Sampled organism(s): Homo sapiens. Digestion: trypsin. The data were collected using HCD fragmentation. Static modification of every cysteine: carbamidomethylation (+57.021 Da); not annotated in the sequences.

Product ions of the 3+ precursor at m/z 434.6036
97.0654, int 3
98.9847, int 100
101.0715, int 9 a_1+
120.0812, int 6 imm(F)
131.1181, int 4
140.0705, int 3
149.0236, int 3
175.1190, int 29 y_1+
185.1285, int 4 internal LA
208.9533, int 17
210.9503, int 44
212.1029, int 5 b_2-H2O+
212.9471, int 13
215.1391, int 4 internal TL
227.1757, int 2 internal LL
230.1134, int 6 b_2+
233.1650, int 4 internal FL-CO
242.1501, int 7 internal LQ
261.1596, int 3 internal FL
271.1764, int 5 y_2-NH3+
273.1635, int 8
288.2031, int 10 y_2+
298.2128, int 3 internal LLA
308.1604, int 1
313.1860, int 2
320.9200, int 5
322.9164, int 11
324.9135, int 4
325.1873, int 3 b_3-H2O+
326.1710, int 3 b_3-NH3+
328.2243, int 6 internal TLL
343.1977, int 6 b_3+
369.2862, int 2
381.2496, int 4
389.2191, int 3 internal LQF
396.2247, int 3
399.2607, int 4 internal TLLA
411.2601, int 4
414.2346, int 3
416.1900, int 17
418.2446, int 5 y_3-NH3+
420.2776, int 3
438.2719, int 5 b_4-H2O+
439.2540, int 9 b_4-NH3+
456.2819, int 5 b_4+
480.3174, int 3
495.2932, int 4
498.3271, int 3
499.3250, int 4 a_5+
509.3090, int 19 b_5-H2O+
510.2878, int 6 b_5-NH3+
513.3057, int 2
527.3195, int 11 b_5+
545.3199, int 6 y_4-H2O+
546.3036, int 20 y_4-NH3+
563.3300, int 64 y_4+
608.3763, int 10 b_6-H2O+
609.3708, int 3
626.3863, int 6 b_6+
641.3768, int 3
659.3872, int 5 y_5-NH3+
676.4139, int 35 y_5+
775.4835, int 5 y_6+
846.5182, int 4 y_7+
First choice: QTLLAVLQFLR
Conf.: very high
Other possibilities: nothing close
Mods: none | Elemental formula: C61H104N16O15 | Share of listed intensity explained: 56% | Bonds covered: 8 of 10 | Taxon: Homo sapiens | Measured neutral mass: 1300.789 Da | Order taken from the database: Q1-T2, Q8-F9